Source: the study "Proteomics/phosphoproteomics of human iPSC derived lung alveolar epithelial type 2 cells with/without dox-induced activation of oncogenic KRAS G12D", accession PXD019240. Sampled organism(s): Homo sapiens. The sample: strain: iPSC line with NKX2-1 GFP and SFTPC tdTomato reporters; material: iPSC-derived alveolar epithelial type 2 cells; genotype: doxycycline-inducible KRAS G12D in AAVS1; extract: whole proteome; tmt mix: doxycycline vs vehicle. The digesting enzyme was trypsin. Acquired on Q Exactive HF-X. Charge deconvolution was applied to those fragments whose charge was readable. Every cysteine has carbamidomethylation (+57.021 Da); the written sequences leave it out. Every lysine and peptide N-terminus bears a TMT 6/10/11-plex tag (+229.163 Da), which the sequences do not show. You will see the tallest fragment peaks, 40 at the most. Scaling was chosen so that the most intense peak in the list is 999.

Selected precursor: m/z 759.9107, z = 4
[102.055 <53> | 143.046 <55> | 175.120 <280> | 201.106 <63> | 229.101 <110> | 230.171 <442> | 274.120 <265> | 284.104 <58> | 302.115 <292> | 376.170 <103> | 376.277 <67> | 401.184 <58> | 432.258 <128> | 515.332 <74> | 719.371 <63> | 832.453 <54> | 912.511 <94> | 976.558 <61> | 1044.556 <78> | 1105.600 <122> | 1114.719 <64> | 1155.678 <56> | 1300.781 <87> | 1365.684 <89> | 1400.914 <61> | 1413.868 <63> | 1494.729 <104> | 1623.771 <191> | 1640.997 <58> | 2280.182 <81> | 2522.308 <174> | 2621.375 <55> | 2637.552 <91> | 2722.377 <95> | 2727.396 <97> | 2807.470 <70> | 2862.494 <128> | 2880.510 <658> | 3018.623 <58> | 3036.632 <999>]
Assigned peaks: y(1) = 175.120, y(4) = 515.332, y(7) = 1114.719, y(9) = 1300.781, y(10) = 1413.868, b(4) = 976.558, b(5) = 1105.600, b(7) = 1365.684, b(8) = 1494.729, b(9) = 1623.771, b(13) = 2280.182, b(15) = 2522.308, b(16) = 2621.375, p = 3036.632, E immonium = 102.055, intact tag = 230.171
Best hit: MEKEEMEEELGEKIEVLQR - 0.99
Monoisotopic mass: 3035.6128 Da
Mass error: +0.3 ppm
Backbone bonds with an ion: 11 of 18
Organism: Homo sapiens